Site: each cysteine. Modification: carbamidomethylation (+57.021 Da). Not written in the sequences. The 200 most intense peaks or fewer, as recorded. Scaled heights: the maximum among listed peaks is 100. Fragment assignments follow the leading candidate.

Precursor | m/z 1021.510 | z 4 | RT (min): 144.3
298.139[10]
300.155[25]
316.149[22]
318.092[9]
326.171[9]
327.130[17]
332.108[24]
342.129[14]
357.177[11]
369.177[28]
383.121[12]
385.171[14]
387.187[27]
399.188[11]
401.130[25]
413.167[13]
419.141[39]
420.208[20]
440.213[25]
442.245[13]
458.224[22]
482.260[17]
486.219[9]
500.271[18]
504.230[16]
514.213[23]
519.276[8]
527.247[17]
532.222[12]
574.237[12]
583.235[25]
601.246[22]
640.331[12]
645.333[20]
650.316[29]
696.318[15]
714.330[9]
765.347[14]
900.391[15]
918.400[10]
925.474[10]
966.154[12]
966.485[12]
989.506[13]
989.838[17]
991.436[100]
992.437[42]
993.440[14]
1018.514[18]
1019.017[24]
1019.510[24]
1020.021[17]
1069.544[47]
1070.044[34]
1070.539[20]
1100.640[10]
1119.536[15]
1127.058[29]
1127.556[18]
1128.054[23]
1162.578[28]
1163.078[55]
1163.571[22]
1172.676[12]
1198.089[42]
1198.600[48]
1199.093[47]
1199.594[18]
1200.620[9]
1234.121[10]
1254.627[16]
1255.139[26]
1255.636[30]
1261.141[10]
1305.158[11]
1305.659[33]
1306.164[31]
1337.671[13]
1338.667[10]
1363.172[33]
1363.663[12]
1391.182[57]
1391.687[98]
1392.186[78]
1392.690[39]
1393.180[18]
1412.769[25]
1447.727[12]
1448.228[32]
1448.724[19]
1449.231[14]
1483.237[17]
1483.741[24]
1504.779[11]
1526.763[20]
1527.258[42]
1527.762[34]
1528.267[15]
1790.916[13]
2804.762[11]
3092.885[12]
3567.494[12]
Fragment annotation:
y4	420.21
y5 +V	519.28
y6 +M	650.32
y7 +D	765.35
y9 +PE	991.44
y10 +K	1119.54
y18^2	1019.02
y19^2 +T	1069.54
y20^2 +D	1127.06
y21^2 +A	1162.58
y22^2 +A	1198.09
y23^2 +L	1254.63
y24^2 +T	1305.16
y26^2 +GD	1391.18
y27^2 +L	1447.73
y28^2 +A	1483.24
y29^2 +S	1526.76
b3 +TDD	332.11
b4 +S	419.14
b5 +L	532.22
b9	918.40
y3-NH3	316.15
b4-H2O	401.13
b5-H2O	514.21
b6-H2O	601.25
b7-H2O	714.33
b9-H2O	900.39
a5	504.23
LDA internal	300.16
DDS internal	318.09
PEV internal	326.17
PED internal	342.13
ALGD internal	357.18
ADTP internal	385.17
SLDA internal	387.19
y9+i	992.44
y9+2i	993.44
y18^2+i	1019.51
y18^2+2i	1020.02
y19^2+i	1070.04
y19^2+2i	1070.54
y20^2+i	1127.56
y20^2+2i	1128.05
y21^2+i	1163.08
y21^2+2i	1163.57
y22^2+i	1198.60
y22^2+2i	1199.09
y22^2+3i	1199.59
y23^2+i	1255.14
y23^2+2i	1255.64
y26^2+i	1391.69
y26^2+2i	1392.19
y26^2+3i	1392.69
y27^2+i	1448.23
y27^2+2i	1448.72
y27^2+3i	1449.23
y28^2+i	1483.74
y29^2+i	1527.26
y29^2+2i	1527.76
y29^2+3i	1528.27
Suggested sequence: TDDSLSLDALSALGDTLAADTPRPELPEVKPEDMVSEGK
Confidence in the match: 90%
Runners-up: none
Modifications: none; Molecular formula: C173H284N44O67S; Share of listed intensity explained: 71%; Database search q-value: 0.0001; Neutral mass: 4082.011 Da; Order taken from the database: T1-D3, S6-A9, G14-D15, P22-V29, P31-E32, S36-K39

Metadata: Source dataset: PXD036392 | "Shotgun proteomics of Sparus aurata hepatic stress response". The sample material stems from Sparus aurata. The sample: material: liver; trial: overcrowding; time: 54 days. Proteins were subjected to digestion with trypsin. Mass spectrometer used: Q Exactive.